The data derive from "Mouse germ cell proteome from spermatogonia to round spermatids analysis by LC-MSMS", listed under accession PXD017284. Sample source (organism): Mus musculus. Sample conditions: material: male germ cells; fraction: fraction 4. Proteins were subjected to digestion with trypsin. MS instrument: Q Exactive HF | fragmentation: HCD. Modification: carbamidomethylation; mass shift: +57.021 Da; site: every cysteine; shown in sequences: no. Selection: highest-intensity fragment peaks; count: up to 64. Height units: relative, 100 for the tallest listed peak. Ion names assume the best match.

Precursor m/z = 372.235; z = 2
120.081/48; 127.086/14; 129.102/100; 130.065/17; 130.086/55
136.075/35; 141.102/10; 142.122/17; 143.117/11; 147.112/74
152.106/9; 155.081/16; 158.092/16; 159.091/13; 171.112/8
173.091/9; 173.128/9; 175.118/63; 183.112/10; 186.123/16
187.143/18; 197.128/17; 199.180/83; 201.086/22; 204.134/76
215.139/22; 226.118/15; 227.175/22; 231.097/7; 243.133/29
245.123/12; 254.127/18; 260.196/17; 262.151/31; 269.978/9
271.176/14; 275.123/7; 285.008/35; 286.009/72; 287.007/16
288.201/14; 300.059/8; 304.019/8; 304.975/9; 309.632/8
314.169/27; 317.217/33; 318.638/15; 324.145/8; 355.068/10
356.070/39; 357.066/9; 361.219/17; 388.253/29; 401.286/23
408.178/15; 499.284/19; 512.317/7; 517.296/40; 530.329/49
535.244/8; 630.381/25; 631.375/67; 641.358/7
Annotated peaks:
y1	147.112
y2	204.134
y3	317.217
y4	388.253
y5	517.296
y6	630.381
b2	227.175
y1-H2O	129.102
y1-NH3	130.086
y2-H2O	186.123
y5-H2O	499.284
a2	199.180
internal-IEA	314.169
Shortlist:
1) IIEALGK, tentative, 60%
2) LLEALGK, doubtful, 35%
The I/L forms fit the peaks equally well.
Measured neutral mass: 742.455 Da